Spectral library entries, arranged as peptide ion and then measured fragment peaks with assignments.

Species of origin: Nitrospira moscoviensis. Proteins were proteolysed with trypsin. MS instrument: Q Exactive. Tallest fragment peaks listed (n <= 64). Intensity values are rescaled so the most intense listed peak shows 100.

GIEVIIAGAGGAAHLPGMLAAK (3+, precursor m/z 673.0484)
143.118 100 a2
147.113 16 y1
155.081 5 PG internal
157.134 7 IA-CO internal
171.113 78 b2
175.120 16
183.114 9
185.129 9 IA internal
185.165 12 VI-CO internal
186.088 5 GAG internal
197.129 5
199.181 19 II-CO internal
200.140 6 y2-H2O
201.124 21 y2-NH3
213.160 11 VI internal
218.150 21 y2
227.176 10 II internal
229.118 20 EV internal
242.151 11 IAG internal
243.135 5 IE internal
251.151 5 HL internal
289.188 16 y3
300.156 67 b3
314.146 5
324.194 6 IEV-H2O internal
342.204 11 IEV internal
357.186 5
371.236 6
385.182 6
399.226 31 b4
402.273 8 y4
408.186 6
413.240 8
470.255 11
472.297 9
475.226 9
507.269 8
512.312 14 b5
522.242 7
541.279 7 PGMLAA internal
574.299 7
583.344 6
593.279 9
597.333 5 y13^2
607.332 5
635.328 14
661.354 14 y15^2
678.369 8
687.387 67 y7
696.875 13 y16^2
706.367 16
724.478 8
753.419 7 y17^2
800.474 19 y8
819.444 9
887.540 10
937.530 13 y9
991.480 6
1008.571 7 y10
1104.568 8
1136.633 5 y12
1193.649 8 y13
1321.703 5 y15
1392.753 6 y16
Match confidence: 99%